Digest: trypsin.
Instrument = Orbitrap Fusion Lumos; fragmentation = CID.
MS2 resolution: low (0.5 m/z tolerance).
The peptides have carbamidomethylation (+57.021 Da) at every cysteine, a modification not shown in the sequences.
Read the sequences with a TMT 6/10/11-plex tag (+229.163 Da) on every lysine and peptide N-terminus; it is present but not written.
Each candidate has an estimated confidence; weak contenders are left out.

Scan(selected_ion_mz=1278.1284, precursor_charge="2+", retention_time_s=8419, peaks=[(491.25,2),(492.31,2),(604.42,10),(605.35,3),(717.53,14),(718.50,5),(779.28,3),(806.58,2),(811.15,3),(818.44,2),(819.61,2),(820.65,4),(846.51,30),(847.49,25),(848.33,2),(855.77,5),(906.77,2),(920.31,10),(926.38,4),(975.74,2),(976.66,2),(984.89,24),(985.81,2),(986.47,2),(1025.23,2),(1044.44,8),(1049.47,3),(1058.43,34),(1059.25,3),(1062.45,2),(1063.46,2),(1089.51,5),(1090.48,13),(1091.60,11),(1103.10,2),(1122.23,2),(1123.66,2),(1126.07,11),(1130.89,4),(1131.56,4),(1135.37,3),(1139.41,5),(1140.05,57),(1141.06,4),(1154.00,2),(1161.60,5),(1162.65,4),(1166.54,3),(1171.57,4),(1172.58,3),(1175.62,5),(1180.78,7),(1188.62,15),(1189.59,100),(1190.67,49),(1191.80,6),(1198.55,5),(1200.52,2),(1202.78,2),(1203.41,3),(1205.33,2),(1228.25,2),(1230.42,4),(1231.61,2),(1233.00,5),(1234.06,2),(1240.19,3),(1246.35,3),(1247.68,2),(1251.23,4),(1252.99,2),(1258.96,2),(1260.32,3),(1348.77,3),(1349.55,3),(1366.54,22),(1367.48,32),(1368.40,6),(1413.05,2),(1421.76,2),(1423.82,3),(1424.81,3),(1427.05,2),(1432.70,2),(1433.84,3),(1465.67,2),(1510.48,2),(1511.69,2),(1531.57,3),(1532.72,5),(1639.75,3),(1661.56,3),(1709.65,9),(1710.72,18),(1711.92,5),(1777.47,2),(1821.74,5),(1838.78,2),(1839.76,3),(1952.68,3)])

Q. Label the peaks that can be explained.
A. 1366.54 [y11], 1709.65 [y14], 491.25 [b2], 604.42 [b3], 717.53 [b4], 1090.48 [b7], 1189.59 [b8], 1423.82 [b10], 984.89 [b15++], 1058.43 [b16++], 1140.05 [b17++], 1349.55 [y11-NH3], 926.38 [b6-NH3], 1171.57 [b8-H2O], 1161.60 [a8], 846.51 [b5 or y6], 920.31 [y15++ or b14++], 605.35 [b3 M+1], 718.50 [b4 M+1], 1091.60 [b7 M+1], 1190.67 [b8 M+1], 1424.81 [b10 M+1]

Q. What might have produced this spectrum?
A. NFLIEPFVPHSQAEEFYVC
Assignment confidence: 98%

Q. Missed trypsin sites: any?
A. Count: 0.

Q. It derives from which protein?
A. ATP-citrate synthase (ACLY, P53396), residues 104 to 122.

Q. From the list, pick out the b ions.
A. b2, b3, b4, b7, b8, b10, b15, b16 and b17.

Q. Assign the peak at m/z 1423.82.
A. The ion at m/z 1423.82 is b10, corresponding to the first 10 residues (NFLIEPFVPH), charge 1+.